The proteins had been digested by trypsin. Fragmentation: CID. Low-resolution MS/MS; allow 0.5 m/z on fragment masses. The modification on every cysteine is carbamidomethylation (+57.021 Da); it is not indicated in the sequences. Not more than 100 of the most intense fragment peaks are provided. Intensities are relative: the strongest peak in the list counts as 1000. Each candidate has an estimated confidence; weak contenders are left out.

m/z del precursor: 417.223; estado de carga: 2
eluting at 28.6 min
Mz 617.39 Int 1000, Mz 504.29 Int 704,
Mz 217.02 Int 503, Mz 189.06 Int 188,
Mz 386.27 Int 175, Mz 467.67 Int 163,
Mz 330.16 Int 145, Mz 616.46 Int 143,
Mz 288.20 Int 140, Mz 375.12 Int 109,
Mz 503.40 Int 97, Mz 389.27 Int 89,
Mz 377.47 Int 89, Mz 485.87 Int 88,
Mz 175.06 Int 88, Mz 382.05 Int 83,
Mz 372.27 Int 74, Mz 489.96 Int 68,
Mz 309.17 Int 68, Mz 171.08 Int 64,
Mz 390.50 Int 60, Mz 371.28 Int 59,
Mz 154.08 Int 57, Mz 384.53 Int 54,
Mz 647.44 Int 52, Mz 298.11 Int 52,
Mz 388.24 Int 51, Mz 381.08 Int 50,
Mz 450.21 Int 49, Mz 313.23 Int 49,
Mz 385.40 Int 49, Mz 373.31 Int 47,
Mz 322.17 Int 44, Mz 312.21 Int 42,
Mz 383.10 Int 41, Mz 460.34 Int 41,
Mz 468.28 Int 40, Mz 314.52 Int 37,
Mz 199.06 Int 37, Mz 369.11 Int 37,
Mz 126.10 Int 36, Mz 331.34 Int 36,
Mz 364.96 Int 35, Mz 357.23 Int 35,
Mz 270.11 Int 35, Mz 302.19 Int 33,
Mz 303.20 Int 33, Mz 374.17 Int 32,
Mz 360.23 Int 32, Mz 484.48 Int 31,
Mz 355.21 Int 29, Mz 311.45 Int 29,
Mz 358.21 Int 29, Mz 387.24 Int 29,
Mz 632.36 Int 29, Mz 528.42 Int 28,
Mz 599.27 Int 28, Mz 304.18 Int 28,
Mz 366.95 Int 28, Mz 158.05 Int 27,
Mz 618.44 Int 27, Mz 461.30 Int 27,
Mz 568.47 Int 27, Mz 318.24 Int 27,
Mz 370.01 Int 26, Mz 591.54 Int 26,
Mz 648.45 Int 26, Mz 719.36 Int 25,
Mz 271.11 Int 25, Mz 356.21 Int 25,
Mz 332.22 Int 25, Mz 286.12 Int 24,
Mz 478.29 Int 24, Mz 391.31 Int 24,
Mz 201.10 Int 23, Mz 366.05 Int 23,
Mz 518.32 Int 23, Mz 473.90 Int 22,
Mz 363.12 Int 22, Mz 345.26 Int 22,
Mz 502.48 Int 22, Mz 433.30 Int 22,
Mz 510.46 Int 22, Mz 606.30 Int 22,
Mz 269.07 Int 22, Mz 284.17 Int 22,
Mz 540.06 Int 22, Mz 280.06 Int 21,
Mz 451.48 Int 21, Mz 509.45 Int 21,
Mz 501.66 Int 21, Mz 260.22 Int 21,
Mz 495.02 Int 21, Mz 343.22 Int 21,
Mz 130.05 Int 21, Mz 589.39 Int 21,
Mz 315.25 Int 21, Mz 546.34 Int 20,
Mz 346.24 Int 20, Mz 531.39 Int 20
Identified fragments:
m/z 175.06: y1 +R
m/z 288.20: y2 +L
m/z 504.29: y4 +SE
m/z 617.39: y5 +I
m/z 217.02: b2 +SE
m/z 330.16: b3 +I
m/z 199.06: b2-H2O
m/z 189.06: a2
m/z 302.19: a3
m/z 618.44: y5 M+1
Leading candidate: SEISELR, 0.65; alternatively other, 0.35